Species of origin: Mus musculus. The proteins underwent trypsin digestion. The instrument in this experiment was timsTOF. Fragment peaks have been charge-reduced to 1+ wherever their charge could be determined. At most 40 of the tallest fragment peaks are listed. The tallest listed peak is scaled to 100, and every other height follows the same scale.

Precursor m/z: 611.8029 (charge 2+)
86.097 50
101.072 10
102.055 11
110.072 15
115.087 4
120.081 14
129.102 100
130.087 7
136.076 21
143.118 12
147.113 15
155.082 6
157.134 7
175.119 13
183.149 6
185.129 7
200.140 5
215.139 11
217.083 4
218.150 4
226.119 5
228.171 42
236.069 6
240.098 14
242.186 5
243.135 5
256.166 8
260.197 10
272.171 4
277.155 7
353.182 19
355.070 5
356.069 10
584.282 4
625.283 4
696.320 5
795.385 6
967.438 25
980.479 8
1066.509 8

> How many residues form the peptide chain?
A total of 11 residues.

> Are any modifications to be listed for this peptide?
Yes, this peptide carries carbamidomethylation on the N-terminus.

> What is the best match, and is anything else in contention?
(+57.02)-VVGDVAYDEAK
Match confidence: 0.85

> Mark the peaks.
129.102 [a1], 228.171 [a2], 967.438 [y9], 136.076 [immonium Y], 147.113 [y1], 102.055 [immonium E], 1066.509 [y10], 256.166 [b2], 130.087 [y1-NH3], 795.385 [y7], 696.320 [y6], 200.140 [y2-H2O], 218.150 [y2], 625.283 [y5]

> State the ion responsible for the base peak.
The peak at m/z 129.102 belongs to a1, i.e. the first residue (V), charge 1+, minus CO.

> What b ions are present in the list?
b2.

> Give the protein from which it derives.
C-1-tetrahydrofolate synthase, cytoplasmic (Mthfd1, Q922D8), residues 252 to 262.